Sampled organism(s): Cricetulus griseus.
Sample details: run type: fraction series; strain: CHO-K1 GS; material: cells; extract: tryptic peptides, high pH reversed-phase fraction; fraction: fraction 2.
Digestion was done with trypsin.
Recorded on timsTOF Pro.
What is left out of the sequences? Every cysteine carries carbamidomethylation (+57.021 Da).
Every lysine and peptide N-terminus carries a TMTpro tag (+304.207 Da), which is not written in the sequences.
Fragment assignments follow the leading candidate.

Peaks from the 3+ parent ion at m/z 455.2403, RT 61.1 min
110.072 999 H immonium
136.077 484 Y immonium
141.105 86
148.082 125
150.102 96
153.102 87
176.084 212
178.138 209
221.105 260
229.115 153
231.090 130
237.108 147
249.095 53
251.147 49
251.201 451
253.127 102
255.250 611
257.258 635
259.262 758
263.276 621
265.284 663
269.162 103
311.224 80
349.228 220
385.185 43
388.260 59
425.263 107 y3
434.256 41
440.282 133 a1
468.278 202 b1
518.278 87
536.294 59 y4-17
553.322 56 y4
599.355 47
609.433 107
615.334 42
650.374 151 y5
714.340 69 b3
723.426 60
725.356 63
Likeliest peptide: YMDPQHIR
Estimated probability: 95%
Monoisotopic mass: 1362.7039 Da | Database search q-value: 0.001 | Measured neutral mass: 1362.699 Da